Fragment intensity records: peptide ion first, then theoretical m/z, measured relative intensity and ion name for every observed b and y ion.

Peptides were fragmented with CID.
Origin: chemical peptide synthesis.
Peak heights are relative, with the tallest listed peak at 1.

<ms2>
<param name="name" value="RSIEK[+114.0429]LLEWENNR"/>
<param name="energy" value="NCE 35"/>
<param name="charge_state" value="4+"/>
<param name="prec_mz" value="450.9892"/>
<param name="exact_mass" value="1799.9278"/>
<mz_array>175.119 202.106 243.637 244.140 266.627 289.162 318.863 357.224 359.667 361.877 364.706 403.205 421.248 424.188 439.230 466.917 477.790 480.730 482.244 486.267 504.932 519.939 532.247 537.272 542.311 542.946 548.950 635.351 658.341 699.872 718.327 722.863 728.405 847.369</mz_array>
<intensity_array>0.050 0.040 0.140 0.060 0.060 0.080 0.040 0.320 0.410 0.090 0.300 0.940 0.660 0.650 0.090 0.270 0.710 0.430 0.060 0.260 0.060 0.040 0.290 0.250 1.000 0.150 0.050 0.600 0.220 0.050 0.090 0.050 0.020 0.010</intensity_array>
<annotation>"y(1)" "y(3)++" "b(4)++" "b(2)" "y(4)++" "y(2)" "b(7)+++" "b(3)" "y(5)++" "b(8)+++" "b(5)++" "y(3)" "b(6)++" "y(6)++" "y(9)+++" "b(10)+++" "b(7)++" "y(7)++" "y(10)+++" "b(4)" "b(11)+++" "y(11)+++" "y(4)" "y(8)++" "b(8)++" "b(12)+++" "y(12)+++" "b(9)++" "y(9)++" "b(10)++" "y(5)" "y(10)++" "b(5)" "y(6)"</annotation>
</ms2>

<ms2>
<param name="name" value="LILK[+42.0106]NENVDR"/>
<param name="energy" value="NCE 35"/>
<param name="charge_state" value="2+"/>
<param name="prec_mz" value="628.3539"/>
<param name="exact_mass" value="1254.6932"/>
<mz_array>227.175 290.146 340.259 389.214 458.728 483.785 503.257 510.365 515.270 571.812 746.343 753.451 867.493 916.448 966.562 1029.532 1081.589</mz_array>
<intensity_array>0.100 0.150 0.040 0.060 0.050 0.010 0.160 0.140 1.000 0.060 0.470 0.060 0.040 0.280 0.100 0.350 0.050</intensity_array>
<annotation>"b(2)" "y(2)" "b(3)" "y(3)" "y(7)++" "b(8)++" "y(4)" "b(4)" "y(8)++" "y(9)++" "y(6)" "b(6)" "b(7)" "y(7)" "b(8)" "y(8)" "b(9)"</annotation>
</ms2>

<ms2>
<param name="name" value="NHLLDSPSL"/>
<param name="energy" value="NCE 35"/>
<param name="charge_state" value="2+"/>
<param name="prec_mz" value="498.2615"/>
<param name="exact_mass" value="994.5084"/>
<mz_array>219.134 252.109 316.187 365.193 389.198 403.219 432.714 441.240 478.277 518.246 593.304 631.330 680.336 744.414 777.389 864.421</mz_array>
<intensity_array>0.083 0.062 0.927 0.052 0.135 0.417 0.771 0.229 0.219 0.104 0.510 0.031 1.000 0.052 0.062 0.500</intensity_array>
<annotation>"y(2)" "b(2)" "y(3)" "b(3)" "b(7)++" "y(4)" "b(8)++" "y(8)++" "b(4)" "y(5)" "b(5)" "y(6)" "b(6)" "y(7)" "b(7)" "b(8)"</annotation>
</ms2>